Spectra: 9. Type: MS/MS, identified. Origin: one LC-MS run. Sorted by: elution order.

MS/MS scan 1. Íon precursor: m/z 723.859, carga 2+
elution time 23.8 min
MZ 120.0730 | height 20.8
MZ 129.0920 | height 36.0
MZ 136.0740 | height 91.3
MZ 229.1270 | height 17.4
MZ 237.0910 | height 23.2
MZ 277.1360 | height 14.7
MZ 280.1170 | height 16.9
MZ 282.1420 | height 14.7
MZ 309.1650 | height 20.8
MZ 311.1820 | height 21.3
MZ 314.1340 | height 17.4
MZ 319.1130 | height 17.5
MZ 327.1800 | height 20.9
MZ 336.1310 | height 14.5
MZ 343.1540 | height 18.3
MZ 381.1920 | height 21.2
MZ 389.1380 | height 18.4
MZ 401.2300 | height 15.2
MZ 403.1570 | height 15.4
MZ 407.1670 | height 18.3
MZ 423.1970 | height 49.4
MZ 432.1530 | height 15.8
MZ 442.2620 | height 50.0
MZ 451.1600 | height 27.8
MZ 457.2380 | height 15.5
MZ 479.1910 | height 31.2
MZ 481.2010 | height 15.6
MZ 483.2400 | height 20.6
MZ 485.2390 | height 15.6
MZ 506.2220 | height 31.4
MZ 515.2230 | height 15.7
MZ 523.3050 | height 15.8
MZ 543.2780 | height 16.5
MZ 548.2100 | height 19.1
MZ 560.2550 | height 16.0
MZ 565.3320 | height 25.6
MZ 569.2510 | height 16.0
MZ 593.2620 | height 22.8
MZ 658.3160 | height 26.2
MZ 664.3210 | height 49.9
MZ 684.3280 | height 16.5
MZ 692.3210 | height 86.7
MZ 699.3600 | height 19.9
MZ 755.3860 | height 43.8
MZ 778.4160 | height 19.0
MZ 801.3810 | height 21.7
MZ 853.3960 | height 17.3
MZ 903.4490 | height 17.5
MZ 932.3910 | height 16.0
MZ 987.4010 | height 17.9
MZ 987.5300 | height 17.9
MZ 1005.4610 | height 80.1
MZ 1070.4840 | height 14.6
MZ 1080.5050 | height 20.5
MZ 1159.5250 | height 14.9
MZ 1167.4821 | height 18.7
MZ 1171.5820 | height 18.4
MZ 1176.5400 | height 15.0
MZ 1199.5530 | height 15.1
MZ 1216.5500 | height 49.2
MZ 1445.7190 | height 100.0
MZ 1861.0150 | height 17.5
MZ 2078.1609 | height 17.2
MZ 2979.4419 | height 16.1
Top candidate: WPDHGVPSEPGGVL
How sure: 0.90
Monoisotopic mass: 1445.6939 Da | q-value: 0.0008 | Protein's organism: Homo sapiens
Assigned peaks:
ion	m/z
y5	442.2620
y7	658.3160
y8	755.3860
b5	593.2620
b6	692.3210
b9	1005.4610
b11	1159.5250
b12	1216.5500
b9-H2O	987.4010
a6	664.3210
internal PSE	314.1340
internal PDHG	407.1670

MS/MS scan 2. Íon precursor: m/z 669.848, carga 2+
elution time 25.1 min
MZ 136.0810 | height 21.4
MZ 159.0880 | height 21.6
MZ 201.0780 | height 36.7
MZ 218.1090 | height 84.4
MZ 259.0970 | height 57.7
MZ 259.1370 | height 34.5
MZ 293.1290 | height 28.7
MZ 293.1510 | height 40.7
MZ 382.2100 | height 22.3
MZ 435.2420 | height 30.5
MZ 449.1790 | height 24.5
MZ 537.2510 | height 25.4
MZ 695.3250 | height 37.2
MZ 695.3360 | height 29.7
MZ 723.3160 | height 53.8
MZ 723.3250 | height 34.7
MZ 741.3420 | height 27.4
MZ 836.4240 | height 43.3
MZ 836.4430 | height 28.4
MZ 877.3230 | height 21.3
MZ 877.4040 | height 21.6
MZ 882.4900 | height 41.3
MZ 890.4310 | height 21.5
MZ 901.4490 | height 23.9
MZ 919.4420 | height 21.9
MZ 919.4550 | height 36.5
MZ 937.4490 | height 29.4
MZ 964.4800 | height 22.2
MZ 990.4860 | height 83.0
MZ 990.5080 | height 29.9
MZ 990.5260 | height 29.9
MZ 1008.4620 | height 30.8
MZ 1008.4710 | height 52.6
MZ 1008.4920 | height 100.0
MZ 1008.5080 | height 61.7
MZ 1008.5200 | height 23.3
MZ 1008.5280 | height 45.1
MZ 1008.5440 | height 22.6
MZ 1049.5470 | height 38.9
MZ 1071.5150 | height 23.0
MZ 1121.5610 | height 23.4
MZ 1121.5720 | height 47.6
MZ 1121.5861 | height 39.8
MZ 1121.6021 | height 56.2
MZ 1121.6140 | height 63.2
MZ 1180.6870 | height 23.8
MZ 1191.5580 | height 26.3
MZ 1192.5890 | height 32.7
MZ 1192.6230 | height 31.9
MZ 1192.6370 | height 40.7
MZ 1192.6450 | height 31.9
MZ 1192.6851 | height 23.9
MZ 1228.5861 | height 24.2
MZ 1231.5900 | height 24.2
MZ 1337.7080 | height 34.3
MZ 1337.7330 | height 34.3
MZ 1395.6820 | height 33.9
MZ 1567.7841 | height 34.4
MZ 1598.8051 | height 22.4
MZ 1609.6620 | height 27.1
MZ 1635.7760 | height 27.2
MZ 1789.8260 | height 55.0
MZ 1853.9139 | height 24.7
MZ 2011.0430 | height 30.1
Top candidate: WGDHGGIITAIAQ
How sure: 0.99
Monoisotopic mass: 1337.6728 Da | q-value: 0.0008 | Protein's organism: Homo sapiens
Assigned peaks:
ion	m/z
y2	218.1090
b7	723.3250
b8	836.4240
b9	937.4490
b10	1008.4920
b11	1121.5720
b12	1192.6230
b9-H2O	919.4420
b10-H2O	990.4860
a1	159.0880
a7	695.3250

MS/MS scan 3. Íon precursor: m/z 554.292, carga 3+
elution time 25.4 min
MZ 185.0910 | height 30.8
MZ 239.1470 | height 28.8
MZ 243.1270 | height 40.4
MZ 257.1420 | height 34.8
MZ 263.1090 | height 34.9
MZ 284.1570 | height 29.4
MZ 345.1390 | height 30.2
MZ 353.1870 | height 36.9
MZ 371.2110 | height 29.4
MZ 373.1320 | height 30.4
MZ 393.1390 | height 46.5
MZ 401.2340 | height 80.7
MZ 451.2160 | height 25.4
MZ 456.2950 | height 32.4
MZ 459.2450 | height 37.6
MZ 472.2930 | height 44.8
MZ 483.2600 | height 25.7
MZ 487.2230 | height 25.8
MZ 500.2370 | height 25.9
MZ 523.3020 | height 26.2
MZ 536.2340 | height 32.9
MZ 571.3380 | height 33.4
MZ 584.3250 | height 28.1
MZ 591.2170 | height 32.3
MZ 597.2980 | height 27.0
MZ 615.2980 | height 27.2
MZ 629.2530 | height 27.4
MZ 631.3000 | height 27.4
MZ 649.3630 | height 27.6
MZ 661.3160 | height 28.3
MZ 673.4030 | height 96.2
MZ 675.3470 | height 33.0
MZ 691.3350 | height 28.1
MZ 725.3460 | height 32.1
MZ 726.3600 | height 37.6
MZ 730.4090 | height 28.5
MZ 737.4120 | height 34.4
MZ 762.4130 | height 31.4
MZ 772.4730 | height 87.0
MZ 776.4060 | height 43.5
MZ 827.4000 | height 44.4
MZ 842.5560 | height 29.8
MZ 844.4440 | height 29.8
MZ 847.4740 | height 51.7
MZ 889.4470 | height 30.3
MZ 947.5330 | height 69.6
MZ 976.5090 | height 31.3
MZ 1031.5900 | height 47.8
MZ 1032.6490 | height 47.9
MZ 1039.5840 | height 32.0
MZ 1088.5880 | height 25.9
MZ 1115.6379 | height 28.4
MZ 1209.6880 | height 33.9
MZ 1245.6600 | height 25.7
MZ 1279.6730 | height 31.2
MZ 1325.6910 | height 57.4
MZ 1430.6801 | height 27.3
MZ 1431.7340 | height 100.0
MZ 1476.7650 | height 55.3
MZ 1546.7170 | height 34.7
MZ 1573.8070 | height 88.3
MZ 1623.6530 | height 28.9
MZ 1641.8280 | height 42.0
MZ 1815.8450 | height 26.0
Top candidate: SPEDAEFIVAKAIRD
How sure: 0.90
Monoisotopic mass: 1659.8468 Da | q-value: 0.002 | Protein's organism: Homo sapiens
Assigned peaks:
ion	m/z
y6	673.4030
y7	772.4730
y9	1032.6490
y13	1476.7650
y14	1573.8070
b2	185.0910
b6	629.2530

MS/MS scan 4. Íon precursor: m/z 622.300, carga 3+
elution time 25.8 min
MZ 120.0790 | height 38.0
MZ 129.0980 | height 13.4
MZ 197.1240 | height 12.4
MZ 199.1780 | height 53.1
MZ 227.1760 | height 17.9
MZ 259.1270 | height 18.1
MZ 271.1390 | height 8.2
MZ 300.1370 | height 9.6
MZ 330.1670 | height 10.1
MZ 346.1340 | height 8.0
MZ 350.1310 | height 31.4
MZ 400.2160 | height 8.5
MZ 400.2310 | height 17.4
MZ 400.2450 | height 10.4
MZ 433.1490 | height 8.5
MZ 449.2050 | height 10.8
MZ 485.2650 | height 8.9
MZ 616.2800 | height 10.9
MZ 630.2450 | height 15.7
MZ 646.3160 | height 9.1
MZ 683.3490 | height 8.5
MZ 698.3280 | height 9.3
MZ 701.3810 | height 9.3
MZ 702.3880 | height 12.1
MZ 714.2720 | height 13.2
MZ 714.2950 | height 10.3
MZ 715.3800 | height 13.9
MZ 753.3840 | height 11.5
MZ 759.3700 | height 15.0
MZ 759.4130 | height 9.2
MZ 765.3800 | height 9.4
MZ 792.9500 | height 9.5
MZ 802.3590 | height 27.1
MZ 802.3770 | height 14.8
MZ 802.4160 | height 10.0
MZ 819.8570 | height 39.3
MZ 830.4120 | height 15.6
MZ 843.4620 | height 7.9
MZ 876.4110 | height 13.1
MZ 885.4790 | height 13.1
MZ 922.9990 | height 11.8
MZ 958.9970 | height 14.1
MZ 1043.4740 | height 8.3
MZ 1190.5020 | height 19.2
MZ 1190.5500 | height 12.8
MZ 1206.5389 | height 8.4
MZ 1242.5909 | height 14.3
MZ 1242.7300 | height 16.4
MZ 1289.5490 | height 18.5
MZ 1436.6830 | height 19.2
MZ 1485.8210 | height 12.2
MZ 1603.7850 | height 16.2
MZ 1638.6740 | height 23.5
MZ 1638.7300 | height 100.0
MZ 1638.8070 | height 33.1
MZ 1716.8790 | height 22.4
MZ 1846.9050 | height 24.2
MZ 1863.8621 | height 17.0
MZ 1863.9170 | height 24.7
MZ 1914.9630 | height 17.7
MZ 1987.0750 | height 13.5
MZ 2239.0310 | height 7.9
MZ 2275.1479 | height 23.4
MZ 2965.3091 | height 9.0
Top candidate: IISDFVFSEEHKCPVD
How sure: 0.99
Monoisotopic mass: 1863.8713 Da | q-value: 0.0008 | Protein's organism: Homo sapiens
Assigned peaks:
ion	m/z
y3	330.1670
y6	698.3280
y9	1043.4740
y10	1190.5020
y11	1289.5490
y12	1436.6830
y14	1638.7300
y14++	819.8570
y15++	876.4110
b2	227.1760
b13-H2O++	759.3700
a2	199.1780
precursor-H2O+++	616.2800
internal CPV	300.1370
internal SDF	350.1310
internal SDFV	449.2050
imm(F)	120.0790
Looks chimeric with: FPIGITVDPARG [z=2] - y4 400.2310, y7 715.3800, b8 843.4620, y9 885.4790

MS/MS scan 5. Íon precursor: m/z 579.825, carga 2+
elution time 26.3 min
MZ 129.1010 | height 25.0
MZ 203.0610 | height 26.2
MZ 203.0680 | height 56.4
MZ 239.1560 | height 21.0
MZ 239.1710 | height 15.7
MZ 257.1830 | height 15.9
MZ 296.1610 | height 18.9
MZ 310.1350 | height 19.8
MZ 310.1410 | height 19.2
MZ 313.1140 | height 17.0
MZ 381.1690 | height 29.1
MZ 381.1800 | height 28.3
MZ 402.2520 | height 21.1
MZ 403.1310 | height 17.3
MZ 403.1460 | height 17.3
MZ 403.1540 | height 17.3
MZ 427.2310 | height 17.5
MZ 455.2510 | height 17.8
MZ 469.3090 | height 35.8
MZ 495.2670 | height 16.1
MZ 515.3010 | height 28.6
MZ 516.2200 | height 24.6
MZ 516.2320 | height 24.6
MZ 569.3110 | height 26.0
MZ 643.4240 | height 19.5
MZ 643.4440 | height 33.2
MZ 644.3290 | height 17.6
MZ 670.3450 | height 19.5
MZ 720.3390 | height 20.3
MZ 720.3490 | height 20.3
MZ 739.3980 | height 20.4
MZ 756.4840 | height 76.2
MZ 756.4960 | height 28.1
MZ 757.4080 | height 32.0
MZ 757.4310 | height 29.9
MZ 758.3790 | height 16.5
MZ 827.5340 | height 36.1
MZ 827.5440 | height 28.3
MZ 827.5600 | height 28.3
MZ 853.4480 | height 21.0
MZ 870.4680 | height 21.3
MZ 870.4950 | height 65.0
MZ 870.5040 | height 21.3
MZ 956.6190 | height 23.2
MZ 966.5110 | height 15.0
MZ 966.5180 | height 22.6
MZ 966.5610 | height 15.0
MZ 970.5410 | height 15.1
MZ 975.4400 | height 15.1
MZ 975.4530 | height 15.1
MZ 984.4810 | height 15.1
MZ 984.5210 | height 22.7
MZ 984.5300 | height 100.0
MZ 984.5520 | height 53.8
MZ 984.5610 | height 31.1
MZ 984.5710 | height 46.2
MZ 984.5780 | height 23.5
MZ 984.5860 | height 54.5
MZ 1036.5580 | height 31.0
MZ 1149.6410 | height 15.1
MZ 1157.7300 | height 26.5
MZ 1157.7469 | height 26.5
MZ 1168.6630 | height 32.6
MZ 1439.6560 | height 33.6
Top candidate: SDEALKILGGVG
How sure: 0.99
Monoisotopic mass: 1157.6292 Da | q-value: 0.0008 | Protein's organism: Homo sapiens
Assigned peaks:
ion	m/z
y7	643.4240
y8	756.4960
y9	827.5340
b2	203.0680
b4	403.1460
b5	516.2320
b6	644.3290
b7	757.4080
b8	870.4950
b10	984.5300
b7-H2O	739.3980
b8-NH3	853.4480
b8-NH3++	427.2310
b9-H2O++	455.2510
b10-H2O	966.5180

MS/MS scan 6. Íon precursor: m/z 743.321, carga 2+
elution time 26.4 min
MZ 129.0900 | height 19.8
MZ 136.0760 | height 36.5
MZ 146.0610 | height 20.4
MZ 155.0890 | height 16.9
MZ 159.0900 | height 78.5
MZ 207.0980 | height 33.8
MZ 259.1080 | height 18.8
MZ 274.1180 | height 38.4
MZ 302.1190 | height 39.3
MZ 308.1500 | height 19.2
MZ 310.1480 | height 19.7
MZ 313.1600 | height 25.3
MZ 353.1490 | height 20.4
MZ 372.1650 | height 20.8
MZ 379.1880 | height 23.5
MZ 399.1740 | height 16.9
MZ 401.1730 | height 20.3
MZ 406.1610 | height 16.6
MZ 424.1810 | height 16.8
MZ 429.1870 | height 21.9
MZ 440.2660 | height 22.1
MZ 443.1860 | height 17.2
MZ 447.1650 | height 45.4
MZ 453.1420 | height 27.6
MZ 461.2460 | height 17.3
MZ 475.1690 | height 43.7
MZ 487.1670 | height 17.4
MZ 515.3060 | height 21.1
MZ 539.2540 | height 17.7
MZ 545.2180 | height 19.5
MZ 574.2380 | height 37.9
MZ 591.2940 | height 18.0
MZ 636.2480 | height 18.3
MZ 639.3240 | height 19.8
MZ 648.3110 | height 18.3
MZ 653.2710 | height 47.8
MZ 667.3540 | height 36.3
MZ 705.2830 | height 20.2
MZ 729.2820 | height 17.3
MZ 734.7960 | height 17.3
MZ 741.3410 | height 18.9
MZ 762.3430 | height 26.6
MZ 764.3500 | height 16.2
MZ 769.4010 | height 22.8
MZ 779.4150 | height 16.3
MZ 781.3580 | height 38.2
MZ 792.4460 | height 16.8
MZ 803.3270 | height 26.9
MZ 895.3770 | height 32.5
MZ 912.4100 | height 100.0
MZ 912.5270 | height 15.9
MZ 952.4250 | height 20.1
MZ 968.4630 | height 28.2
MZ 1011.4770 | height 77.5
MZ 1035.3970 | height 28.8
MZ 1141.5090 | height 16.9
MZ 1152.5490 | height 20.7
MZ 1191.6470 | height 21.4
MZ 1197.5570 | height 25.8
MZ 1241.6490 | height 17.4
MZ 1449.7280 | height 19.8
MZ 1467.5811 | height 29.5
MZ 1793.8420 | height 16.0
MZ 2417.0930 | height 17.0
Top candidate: [Acetyl]-MDWVMKHNGPND
How sure: 0.99
Monoisotopic mass: 1484.6177 Da | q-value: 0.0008 | Protein's organism: Homo sapiens
Assigned peaks:
ion	m/z
y6	653.2710
y7	781.3580
y8	912.4100
y9	1011.4770
y10	1197.5570
b3	475.1690
b4	574.2380
b5	705.2830
b9	1141.5090
y6-NH3	636.2480
y8-NH3	895.3770
b7-H2O	952.4250

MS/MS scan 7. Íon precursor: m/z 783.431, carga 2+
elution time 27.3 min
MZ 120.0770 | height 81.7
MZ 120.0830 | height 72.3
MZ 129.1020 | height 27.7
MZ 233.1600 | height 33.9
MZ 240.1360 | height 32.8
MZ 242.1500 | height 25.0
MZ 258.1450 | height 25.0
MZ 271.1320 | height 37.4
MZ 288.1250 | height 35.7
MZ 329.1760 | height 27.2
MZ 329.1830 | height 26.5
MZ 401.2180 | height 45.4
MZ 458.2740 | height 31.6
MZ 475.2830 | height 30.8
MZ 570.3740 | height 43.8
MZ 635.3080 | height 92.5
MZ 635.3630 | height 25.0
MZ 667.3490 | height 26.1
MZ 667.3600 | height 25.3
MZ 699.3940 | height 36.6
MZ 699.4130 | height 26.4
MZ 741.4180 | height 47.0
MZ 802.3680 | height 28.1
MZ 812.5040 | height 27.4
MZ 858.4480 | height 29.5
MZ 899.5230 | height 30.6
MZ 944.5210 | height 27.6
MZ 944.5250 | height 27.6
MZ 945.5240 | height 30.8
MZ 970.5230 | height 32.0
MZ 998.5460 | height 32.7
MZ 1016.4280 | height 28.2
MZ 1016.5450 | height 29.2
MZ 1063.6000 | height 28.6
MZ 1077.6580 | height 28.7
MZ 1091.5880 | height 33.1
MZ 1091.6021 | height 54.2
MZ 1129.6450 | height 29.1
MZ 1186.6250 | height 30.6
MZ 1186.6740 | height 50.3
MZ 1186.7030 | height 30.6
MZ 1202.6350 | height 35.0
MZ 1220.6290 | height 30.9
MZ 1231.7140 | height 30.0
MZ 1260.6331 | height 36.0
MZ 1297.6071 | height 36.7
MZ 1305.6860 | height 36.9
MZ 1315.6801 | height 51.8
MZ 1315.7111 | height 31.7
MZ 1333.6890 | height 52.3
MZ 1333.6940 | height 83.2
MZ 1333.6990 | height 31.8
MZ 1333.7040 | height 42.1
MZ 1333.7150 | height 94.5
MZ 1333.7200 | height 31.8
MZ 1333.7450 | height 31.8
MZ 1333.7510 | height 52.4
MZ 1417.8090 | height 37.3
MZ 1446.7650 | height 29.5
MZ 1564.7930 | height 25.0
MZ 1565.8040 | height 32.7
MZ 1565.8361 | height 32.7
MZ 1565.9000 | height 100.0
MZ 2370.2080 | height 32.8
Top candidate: IEKSLQLSTEGFIT
How sure: 0.99
Monoisotopic mass: 1564.8348 Da | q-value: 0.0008 | Protein's organism: Homo sapiens
Assigned peaks:
ion	m/z
y2	233.1600
y6	667.3490
b4	458.2740
b6	699.4130
b7	812.5040
b8	899.5230
b10	1129.6450
b11	1186.6250
b12	1333.6990
b12++	667.3600
b13	1446.7650
y10-NH3	1091.5880
y12-H2O	1305.6860
b12-H2O	1315.6801
imm(F)	120.0830

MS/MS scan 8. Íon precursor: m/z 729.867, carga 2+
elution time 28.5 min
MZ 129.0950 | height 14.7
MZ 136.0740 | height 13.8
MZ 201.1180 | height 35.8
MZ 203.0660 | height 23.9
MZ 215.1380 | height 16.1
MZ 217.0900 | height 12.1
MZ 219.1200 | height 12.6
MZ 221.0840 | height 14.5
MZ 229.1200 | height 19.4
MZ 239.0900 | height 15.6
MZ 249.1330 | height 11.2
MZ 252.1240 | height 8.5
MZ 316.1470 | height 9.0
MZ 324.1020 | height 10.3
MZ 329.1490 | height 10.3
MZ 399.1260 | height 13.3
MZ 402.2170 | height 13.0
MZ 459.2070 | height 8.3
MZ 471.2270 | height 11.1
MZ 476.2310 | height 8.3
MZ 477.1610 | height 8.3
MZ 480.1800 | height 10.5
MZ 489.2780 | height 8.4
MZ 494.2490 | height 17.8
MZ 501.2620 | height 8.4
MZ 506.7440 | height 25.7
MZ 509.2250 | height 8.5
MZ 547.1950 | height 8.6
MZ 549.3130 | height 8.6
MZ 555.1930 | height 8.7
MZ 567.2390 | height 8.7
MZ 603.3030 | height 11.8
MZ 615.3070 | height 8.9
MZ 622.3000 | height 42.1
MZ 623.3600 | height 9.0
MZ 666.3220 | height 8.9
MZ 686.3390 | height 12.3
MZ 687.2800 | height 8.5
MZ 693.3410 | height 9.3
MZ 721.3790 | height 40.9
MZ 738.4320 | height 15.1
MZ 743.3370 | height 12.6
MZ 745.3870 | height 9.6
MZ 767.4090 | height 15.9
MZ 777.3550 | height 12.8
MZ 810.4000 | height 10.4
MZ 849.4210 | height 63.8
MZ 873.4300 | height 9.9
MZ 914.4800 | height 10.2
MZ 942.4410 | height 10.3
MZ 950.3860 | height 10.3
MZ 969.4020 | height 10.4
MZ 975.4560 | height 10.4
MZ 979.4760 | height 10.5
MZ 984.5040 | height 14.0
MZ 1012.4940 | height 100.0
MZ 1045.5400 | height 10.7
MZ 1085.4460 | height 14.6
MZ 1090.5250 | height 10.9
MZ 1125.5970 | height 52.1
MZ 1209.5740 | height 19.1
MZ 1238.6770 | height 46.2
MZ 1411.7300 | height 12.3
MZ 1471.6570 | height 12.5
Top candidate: DIQHAGVQYILDS
How sure: 0.99
Monoisotopic mass: 1457.7151 Da | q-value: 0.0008 | Protein's organism: Homo sapiens
Assigned peaks:
ion	m/z
y2	221.0840
b2	229.1200
b4	494.2490
b6	622.3000
b7	721.3790
b8	849.4210
b9	1012.4940
b9++	506.7440
b10	1125.5970
b11	1238.6770
y2-H2O	203.0660
y3-H2O	316.1470
b4-H2O	476.2310
a2	201.1180
a9	984.5040
imm(Y)	136.0740

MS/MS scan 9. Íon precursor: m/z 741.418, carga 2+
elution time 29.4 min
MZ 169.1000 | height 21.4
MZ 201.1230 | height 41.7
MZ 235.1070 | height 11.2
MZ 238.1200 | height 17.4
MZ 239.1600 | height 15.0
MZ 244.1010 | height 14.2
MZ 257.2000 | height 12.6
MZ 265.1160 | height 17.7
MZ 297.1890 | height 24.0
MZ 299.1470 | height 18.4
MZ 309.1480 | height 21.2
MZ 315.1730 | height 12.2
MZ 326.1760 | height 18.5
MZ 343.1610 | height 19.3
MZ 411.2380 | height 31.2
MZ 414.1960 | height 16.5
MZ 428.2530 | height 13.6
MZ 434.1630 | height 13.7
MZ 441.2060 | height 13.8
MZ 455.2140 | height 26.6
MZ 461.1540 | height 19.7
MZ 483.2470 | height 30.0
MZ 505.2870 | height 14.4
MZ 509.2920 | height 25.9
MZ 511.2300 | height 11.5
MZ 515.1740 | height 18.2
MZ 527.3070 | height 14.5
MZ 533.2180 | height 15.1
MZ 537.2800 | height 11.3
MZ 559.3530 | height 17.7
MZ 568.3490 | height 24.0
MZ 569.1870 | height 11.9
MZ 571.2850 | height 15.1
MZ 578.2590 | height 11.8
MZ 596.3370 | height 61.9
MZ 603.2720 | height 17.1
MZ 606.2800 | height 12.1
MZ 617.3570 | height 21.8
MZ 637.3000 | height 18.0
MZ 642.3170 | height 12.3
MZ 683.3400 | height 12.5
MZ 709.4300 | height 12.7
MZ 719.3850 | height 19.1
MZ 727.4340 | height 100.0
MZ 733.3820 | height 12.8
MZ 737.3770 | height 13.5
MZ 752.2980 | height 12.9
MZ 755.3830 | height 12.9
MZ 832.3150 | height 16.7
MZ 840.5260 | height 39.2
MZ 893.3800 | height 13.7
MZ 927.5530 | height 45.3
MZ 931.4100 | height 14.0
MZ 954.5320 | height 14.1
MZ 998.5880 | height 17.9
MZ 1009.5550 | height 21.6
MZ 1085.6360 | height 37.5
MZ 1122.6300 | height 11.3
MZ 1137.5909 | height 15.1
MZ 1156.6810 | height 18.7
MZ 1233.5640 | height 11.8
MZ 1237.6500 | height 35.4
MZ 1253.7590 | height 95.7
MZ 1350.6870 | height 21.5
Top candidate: DLPASASLPAKADLL
How sure: 0.99
Monoisotopic mass: 1480.8137 Da | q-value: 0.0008 | Protein's organism: Homo sapiens
Assigned peaks:
ion	m/z
y5	559.3530
y7	727.4340
y8	840.5260
y9	927.5530
y10	998.5880
y11	1085.6360
y12	1156.6810
y13	1253.7590
b3	326.1760
b7	642.3170
b8	755.3830
b12	1122.6300
b13	1237.6500
b14	1350.6870
y7-H2O	709.4300
b6-H2O	537.2800
b8-H2O	737.3770
a2	201.1230
internal PA	169.1000
internal KAD	315.1730
internal PASAS	414.1960
internal KADL	428.2530

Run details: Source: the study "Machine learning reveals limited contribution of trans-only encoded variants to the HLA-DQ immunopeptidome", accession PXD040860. Source organism: Homo sapiens. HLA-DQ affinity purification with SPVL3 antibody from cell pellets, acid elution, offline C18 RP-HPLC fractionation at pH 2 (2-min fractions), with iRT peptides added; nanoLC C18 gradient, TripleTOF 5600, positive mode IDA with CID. Sample details: run type: fraction series; strain: IHW09075; material: HLA-homozygous B lymphoblastoid cells; medium: RPMI with 15% fetal bovine serum and sodium pyruvate; extract: HLA-DQ-bound peptides (SPVL3 antibody affinity eluate); fraction: RP-HPLC fraction 22. Peptides analyzed as is, no protease digest. Instrument used: TripleTOF 5600.